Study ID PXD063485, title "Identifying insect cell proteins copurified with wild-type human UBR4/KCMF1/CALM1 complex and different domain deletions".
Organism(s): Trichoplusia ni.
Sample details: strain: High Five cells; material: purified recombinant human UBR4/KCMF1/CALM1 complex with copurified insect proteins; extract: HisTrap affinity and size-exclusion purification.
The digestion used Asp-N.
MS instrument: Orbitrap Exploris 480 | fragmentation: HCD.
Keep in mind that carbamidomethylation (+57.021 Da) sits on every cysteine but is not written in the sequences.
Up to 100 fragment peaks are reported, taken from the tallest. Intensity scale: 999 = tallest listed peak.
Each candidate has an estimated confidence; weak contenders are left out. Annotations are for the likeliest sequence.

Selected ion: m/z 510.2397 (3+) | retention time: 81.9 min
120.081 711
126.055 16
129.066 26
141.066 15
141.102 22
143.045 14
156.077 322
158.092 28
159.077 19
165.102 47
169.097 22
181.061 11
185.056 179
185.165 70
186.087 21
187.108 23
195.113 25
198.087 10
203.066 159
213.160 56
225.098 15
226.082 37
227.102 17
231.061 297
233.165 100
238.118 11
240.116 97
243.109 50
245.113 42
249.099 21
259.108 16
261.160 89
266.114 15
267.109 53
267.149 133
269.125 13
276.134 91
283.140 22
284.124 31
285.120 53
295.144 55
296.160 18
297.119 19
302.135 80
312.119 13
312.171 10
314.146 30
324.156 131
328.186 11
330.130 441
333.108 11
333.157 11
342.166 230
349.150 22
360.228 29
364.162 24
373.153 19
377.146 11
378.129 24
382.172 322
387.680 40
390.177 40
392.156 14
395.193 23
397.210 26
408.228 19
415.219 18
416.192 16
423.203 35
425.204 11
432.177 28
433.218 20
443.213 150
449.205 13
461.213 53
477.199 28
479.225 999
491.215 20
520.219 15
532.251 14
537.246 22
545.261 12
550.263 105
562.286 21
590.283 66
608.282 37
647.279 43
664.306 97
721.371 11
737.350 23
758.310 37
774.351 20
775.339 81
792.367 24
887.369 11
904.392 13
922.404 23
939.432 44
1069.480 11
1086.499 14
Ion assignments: y1 (156.077) | y2 (285.120) | y3 (382.172) | y4 (479.225) | y4^2 (240.116) | y5 (550.263) | y6 (664.306) | y7 (792.367) | y8 (939.432) | y9 (1086.499) | b2 (231.061) | b3 (330.130) | b4 (443.213) | b5 (590.283) | b6 (737.350) | y2-H2O (267.109) | y3-H2O (364.162) | y4-H2O (461.213) | y5-H2O (532.251) | y6-NH3 (647.279) | y7-H2O (774.351) | y7-NH3 (775.339) | y7-H2O^2 (387.680) | y8-NH3 (922.404) | y9-NH3 (1069.480) | b3-H2O (312.119) | b4-H2O (425.204) | a2 (203.066) | a3 (302.135) | a4 (415.219) | a5 (562.286) | int AP-CO (141.102) | int NA-CO (158.092) | int AP (169.097) | int VI-CO (185.165) | int NA (186.087) | int PP (195.113) | int VI (213.160) | int PE (227.102) | int IF-CO (233.165) | int QN (243.109) | int IF (261.160) | int FF-CO (267.149) | int FQ (276.134) | int NAP (283.140) | int FF (295.144) | int QNA (314.146) | int PPE (324.156) | int DVI (328.186) | int VIF (360.228) | int FQN (390.177) | int APPE (395.193) | int IFF (408.228) | int FFQ (423.203) | int FFQN (537.246) | immonium F (120.081)
Likeliest peptide: DDVIFFQNAPPEH - 0.99
Elemental formula: C70H97N17O22; Calculated mass: 1527.6994 Da; Mass error: -1.4 ppm; Precursor neutral mass: 1527.697 Da; Residues the ladder does not order: none